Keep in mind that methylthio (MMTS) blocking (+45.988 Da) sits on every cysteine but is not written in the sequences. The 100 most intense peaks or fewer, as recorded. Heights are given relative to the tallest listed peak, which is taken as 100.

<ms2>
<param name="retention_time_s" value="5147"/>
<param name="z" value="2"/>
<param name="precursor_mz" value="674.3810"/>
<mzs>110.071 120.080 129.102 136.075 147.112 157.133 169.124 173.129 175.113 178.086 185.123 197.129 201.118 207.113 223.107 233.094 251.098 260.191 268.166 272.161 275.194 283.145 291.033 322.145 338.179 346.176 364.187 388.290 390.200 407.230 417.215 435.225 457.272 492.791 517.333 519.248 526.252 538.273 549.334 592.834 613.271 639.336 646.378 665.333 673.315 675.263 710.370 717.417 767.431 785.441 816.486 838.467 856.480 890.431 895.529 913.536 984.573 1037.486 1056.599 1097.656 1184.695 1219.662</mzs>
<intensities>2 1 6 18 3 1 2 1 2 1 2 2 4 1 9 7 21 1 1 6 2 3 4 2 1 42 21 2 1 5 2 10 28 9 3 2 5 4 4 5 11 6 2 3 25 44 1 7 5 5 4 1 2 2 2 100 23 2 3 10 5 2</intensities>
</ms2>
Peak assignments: y(1)+ +K at 147.11, y(3)+ +LK at 388.29, y(4)+ +E at 517.33, y(5)+ +E at 646.38, y(6)+ +A at 717.42, y(7)+ +V at 816.49, y(8)+ +P at 913.54, y(8)++ at 457.27, y(9)+ +A at 984.57, y(9)++ at 492.79, y(10)+ +L at 1097.66, y(10)++ at 549.33, y(11)+ +S at 1184.70, b(3)+ +YSL at 364.19, b(4)+ +A at 435.23, y(1)-H2O+ at 129.10, y(8)-H2O+ at 895.53, b(2)-H2O+ at 233.09, b(3)-H2O+ at 346.18, b(4)-H2O+ at 417.22, a(2)+ at 223.11, a(4)+ at 407.23, internal PV at 197.13, internal APV at 268.17, internal SLA at 272.16, internal PVAEE at 526.25, internal PVAEEL at 639.34, imm. Y at 136.08
Leading candidate: YSLAPVAEELKK
Reliability: 99%
Could also be: -
Mods: none
Molecular formula: C62H102N14O19
Monoisotopic mass: 1346.7446 Da
Precursor mass error: +2.1 ppm
Protein: Phosphoglycerate kinase (HPBE_LOCUS20431, A0A183GDT5)
Residues: 74-85
Taxon: Heligmosomoides polygyrus
Neutral mass: 1346.747 Da

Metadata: The sample comes from Heligmosomoides polygyrus bakeri. Conditions of this sample: material: excretory-secretory products; time: L4 stage (6 days post infection). Peptides were generated by digestion with trypsin. The instrument used was LTQ Orbitrap Elite.